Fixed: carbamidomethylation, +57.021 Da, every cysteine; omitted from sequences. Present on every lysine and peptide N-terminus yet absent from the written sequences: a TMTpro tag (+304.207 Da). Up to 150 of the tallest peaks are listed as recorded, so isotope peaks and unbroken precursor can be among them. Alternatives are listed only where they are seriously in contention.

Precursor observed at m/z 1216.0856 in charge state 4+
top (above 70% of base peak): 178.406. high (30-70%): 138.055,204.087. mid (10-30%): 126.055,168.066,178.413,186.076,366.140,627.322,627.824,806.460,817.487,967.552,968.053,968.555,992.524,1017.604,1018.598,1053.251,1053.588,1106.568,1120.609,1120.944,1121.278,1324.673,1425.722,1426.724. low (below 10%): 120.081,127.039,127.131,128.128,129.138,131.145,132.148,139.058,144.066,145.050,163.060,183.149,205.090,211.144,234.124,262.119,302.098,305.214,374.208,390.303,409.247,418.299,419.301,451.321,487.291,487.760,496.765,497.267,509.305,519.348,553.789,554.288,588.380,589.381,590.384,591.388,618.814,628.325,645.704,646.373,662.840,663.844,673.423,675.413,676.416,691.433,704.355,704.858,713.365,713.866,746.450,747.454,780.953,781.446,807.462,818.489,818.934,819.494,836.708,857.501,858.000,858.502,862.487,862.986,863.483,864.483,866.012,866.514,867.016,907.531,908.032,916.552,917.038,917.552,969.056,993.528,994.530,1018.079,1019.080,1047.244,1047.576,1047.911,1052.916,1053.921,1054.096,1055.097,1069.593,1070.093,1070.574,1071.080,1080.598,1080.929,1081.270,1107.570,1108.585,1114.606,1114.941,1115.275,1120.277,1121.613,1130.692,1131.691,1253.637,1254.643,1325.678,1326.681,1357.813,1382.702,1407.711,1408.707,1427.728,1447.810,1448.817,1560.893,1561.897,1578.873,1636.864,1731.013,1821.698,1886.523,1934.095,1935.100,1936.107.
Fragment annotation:
451.321 y(1)
588.380 y(2)
675.413 y(3)
746.450 y(4)
817.487 y(5)
409.247 y(5)^2
916.552 y(6)
1017.604 y(7)
509.305 y(7)^2
1130.692 y(8)
1357.813 y(10)
1731.013 y(13)
866.012 y(13)^2
418.299 b(1)
519.348 b(2)
590.384 b(3)
691.433 b(4)
806.460 b(5)
863.483 b(6)
992.524 b(7)
1106.568 b(8)
1253.637 b(9)
1324.673 b(10)
1425.722 b(11)
857.501 y(13)-NH3^2
907.531 y(14)-H2O^2
673.423 b(4)-H2O
1407.711 b(11)-H2O
390.303 a(1)
138.055 HexNAc fragment oxonium
144.066 HexNAc fragment oxonium
168.066 HexNAc-2H2O oxonium
186.076 HexNAc-H2O oxonium
204.087 HexNAc oxonium
366.140 HexHexNAc oxonium
1120.277 Y1^3
183.149 int. PL-CO
211.144 int. PL
234.124 int. NF-CO
262.119 int. NF
302.098 int. DGE
374.208 int. PLY
487.291 int. PLYI
120.081 imm. F
305.214 intact tag
127.131 reporter ion
128.128 reporter ion
129.138 reporter ion
131.145 reporter ion
132.148 reporter ion
139.058 HexNAc fragment oxonium+i
205.090 HexNAc oxonium+i
419.301 b(1)+i
589.381 y(2)+i
591.388 b(3)+i
676.416 y(3)+i
747.454 y(4)+i
807.462 b(5)+i
818.489 y(5)+i
819.494 y(5)+2i
858.000 y(13)-NH3^2+i
858.502 y(13)-NH3^2+2i
864.483 b(6)+i
866.514 y(13)^2+i
867.016 y(13)^2+2i
908.032 y(14)-H2O^2+i
917.552 y(6)+i
993.528 b(7)+i
994.530 b(7)+2i
1018.598 y(7)+i
1107.570 b(8)+i
1120.609 Y1^3+i
1120.944 Y1^3+2i
1121.278 Y1^3+3i
1131.691 y(8)+i
1254.643 b(9)+i
1325.678 b(10)+i
1326.681 b(10)+2i
1408.707 b(11)-H2O+i
1426.724 b(11)+i
1427.728 b(11)+2i
Candidates:
1. ITATDGENFATPLYINITVAASHK with an N-glycan of about 1705 Da, composition not settled, taking the precursor as the M+1 isotope peak | high

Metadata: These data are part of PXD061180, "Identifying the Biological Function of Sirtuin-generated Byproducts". The sample originates from Homo sapiens. Experimental condition: strain: HCT116; material: cell lysate; extract: soluble fraction after 48-58 °C heat gradient; multiplexed treatments: water control, O-acetyl-ADP-ribose, ADP-ribose, nicotinamide, NAD, AMP (1 mM each). Proteins were digested with trypsin. Run on Orbitrap Fusion Lumos, fragmented with HCD.